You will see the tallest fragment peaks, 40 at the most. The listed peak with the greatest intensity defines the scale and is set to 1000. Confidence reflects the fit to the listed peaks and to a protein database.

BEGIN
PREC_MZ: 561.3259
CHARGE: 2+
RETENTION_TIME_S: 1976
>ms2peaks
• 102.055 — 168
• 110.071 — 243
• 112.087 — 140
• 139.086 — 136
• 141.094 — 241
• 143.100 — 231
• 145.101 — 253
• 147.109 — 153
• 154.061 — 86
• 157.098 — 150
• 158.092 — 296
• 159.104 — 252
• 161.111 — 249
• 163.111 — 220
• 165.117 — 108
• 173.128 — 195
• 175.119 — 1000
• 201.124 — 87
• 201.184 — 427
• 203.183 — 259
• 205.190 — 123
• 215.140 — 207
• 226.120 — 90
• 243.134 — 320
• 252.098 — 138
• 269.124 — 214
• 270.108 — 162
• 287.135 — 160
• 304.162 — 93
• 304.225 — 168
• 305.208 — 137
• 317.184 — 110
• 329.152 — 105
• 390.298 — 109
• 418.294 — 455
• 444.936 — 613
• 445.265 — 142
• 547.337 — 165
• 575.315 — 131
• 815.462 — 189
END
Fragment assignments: 175.119 [y1]; 418.294 [b1]; 158.092 [y1-17]; 102.055 [immonium E]; 547.337 [b2]; 287.135 [y2-17]; 112.087 [immonium R-17]; 305.208 [intact tag]; 575.315 [y5]; 390.298 [a1]; 304.162 [y2]
Shortlist:
1. (+304.21)-LEASIER - 80%
2. (+304.21)-IEATVER - 15%

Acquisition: Source organism: Rattus rattus. Proteins digested, iTRAQ 8-plex labelled, pooled, fractionated by liquid chromatography (fractions each run separately), analysed by LC-MS/MS on LTQ Orbitrap Velos. Proteins were cut into peptides with trypsin. Acquired on LTQ Orbitrap Velos with HCD.